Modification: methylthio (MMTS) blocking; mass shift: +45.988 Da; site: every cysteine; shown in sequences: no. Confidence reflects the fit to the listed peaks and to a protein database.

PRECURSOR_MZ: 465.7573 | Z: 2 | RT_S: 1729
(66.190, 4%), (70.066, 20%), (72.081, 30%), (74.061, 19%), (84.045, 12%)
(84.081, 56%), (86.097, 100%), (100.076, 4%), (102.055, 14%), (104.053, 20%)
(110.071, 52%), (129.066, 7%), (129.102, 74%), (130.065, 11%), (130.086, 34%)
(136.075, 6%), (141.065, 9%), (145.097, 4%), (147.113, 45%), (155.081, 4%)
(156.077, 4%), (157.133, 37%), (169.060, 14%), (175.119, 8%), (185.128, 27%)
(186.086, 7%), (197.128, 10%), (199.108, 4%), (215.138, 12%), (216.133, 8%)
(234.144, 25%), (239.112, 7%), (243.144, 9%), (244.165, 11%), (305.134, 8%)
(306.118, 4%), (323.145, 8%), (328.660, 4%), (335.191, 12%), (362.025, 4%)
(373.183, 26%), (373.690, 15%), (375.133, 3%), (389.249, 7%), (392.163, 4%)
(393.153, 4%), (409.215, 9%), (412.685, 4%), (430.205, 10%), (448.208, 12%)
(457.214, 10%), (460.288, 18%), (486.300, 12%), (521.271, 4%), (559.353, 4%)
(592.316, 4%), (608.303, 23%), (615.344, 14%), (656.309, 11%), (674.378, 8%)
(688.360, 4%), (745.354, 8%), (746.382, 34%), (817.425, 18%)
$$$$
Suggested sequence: LAMENKPK
Assignment confidence: 0.99
PTMs: none
Error: -0.4 ppm
Marked peaks:
- 147.113: y1
- 244.165: y2
- 486.300: y4
- 615.344: y5
- 746.382: y6
- 817.425: y7
- 409.215: y7 2+
- 185.128: b2
- 129.102: y1-H2O
- 130.086: y1-NH3
- 157.133: a2
- 375.133: MEN internal
- 70.066: P immonium
- 84.045: E-H2O immonium
- 84.081: K-NH3 immonium
- 86.097: L/I immonium
- 102.055: E immonium
- 104.053: M immonium

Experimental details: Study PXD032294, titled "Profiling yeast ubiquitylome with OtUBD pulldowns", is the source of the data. Organism: Saccharomyces cerevisiae. Experimental condition: material: whole cell lysate, affinity pulldown eluate; medium: YPD; time: mid-exponential phase. The digest was prepared with trypsin. The mass spectrometer used for acquisition was Q Exactive.